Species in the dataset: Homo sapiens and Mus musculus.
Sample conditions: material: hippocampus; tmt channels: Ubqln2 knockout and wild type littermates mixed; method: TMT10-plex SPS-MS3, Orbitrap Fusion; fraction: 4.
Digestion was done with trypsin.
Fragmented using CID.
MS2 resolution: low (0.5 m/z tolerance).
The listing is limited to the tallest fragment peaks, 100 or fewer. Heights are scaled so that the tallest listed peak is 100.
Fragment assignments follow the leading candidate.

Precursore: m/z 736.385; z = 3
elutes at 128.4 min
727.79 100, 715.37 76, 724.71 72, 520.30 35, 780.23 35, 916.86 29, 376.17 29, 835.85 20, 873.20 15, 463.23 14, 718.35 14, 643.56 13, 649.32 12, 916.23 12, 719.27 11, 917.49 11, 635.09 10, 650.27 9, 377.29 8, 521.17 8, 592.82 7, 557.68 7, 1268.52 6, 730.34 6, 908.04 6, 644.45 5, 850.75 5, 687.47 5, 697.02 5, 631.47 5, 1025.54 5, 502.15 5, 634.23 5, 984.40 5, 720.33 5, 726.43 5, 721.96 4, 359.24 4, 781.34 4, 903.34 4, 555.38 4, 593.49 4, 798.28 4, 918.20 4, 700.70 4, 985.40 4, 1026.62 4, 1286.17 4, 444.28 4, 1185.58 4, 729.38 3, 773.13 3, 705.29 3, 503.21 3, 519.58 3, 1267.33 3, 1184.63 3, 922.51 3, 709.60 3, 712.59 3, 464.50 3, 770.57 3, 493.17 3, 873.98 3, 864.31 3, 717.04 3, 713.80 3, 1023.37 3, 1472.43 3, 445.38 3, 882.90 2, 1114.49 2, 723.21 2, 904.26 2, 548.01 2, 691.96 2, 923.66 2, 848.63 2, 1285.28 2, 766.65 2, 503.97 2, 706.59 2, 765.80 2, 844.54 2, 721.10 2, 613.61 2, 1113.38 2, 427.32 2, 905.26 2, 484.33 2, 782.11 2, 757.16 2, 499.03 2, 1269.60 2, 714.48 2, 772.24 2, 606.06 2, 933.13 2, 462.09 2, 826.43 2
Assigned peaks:
376.17 y1+
463.23 y2+
520.30 y3+
649.32 y4+
922.51 y6+
1023.37 y7+
705.29 y10++
555.38 b3+
798.28 b6+
984.40 b7+
1184.63 b9+
643.56 b10++
780.23 b12++
873.20 b14++
916.86 b15++
718.35 y5-H2O+
727.79 b11-H2O++
835.85 b13-H2O++ or b13-NH3++
377.29 y1+ 13C
521.17 y3+ 13C
923.66 y6+ 13C
985.40 b7+ 13C
Best hit: [+229.1629]-EPVAATWEATWSEGSK[+229.1629]
Estimated probability: 99%
Other contenders: none found
PTMs: a TMT 6/10/11-plex tag on the N-terminus and a TMT 6/10/11-plex tag on K16
Elemental formula: C94[13C]8H153N21[15N]2O31
Monoisotopic mass: 2206.1312 Da
Explained intensity: 46%
Cleavages seen: 9 of 15
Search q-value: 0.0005
Protein match: LIM domain only 7 (Lmo7, A0AAQ4VMW3)
Taxon: Mus musculus